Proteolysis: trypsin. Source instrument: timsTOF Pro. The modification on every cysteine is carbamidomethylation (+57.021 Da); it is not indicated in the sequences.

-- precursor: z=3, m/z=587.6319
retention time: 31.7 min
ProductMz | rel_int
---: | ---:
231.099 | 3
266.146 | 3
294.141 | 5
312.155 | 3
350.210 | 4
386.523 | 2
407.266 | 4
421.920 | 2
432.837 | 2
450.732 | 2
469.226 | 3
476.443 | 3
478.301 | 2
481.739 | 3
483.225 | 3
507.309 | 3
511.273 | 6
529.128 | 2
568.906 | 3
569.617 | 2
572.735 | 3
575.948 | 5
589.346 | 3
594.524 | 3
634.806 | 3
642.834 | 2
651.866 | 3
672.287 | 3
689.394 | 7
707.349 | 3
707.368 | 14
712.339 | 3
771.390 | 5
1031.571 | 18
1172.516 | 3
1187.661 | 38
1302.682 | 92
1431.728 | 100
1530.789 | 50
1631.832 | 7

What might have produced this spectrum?
ETVEDGVDRAPNAFLK - 0.99

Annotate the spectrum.
b2 231.10 | b3-H2O 312.16 | y3 407.27 | y4 478.30 | y12-H2O++ 642.83 | y6 689.39 | y13-H2O++ 707.37 | y9 1031.57 | y11 1187.66 | y12 1302.68 | y13 1431.73 | y14 1530.79 | y15 1631.83

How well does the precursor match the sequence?
Expected m/z 587.6320; deviation -0.1 ppm.

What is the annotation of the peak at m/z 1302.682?
That's y12 at m/z 1302.682, in other words the last 12 residues (DGVDRAPNAFLK), charge 1+.

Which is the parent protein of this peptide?
NAD/NADH-dependent eicosanoid dehydrogenase (CCNA_02095, A0A0H3C864), residues 311 to 326.